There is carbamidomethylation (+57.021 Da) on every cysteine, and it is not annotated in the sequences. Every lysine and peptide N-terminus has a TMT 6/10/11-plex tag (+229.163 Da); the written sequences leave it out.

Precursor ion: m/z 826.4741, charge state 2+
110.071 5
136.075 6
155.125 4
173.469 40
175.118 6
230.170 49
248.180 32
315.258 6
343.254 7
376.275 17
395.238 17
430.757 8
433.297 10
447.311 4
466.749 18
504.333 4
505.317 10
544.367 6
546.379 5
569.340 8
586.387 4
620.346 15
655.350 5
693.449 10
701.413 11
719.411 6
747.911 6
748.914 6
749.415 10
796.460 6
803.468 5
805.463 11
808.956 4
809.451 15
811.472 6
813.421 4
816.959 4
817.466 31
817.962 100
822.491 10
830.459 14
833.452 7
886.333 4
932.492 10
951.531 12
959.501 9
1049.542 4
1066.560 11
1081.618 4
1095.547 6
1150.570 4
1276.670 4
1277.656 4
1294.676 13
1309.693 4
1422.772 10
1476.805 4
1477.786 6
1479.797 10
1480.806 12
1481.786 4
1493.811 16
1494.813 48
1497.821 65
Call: ISRDEEFLGK
How sure: almost certain, 99%
PTMs: only the fixed ones
Chemical formula: C68[13C]8H124N16[15N]2O22
Error: -0.6 ppm
Backbone bonds with an ion: 8 of 9
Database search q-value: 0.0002
Taxon: Chaetomium thermophilum
Peak assignments: cleaved tag 230.170 | a1 315.258 | b1 343.254 | y1 376.275 | y2 433.297 | y3 546.379 | b3 586.387 | y9++ 655.350 | y4 693.449 | b4 701.413 | y5-NH3 805.463 | precursor-H2O++ 817.466 | precursor-NH3++ 817.962 | y5 822.491 | b5 830.459 | y6 951.531 | b6 959.501 | y7-NH3 1049.542 | y7 1066.560 | b9 1276.670 | y9 1309.693

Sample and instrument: This sample is of Thermochaetoides thermophila origin. Recorded for this sample: strain: CGMCC 3.17990; material: mycelium; medium: CCM medium; time: 3 days growth; temperature: 30, 50 and 55 °C mixed in one TMT set; fraction: 15. The enzyme used for digestion was trypsin. Recorded with HCD fragmentation (instrument: Q Exactive Plus).